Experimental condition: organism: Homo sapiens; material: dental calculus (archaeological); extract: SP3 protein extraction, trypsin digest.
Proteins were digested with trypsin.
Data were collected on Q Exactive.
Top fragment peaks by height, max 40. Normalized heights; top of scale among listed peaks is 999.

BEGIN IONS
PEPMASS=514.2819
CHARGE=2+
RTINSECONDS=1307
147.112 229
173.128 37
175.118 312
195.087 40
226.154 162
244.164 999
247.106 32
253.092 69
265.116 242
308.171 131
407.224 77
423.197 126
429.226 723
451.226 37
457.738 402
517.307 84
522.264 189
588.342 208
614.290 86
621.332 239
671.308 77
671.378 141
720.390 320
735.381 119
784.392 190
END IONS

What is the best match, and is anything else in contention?
LGHDVVYPK (prob. 0.99)

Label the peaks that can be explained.
147.11 (y1+) | 195.09 (GH internal) | 226.15 (y2-H2O+) | 244.16 (y2+) | 253.09 (HD internal) | 308.17 (b3+) | 407.22 (y3+) | 423.20 (b4+) | 429.23 (y7++) | 451.23 (HDVV internal) | 457.74 (y8++) | 522.26 (b5+) | 588.34 (y5-NH3+) | 621.33 (b6+) | 720.39 (y6+) | 784.39 (b7+)

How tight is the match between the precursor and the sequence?
The mass error is -0.6 ppm, as the calculated m/z is 514.2822.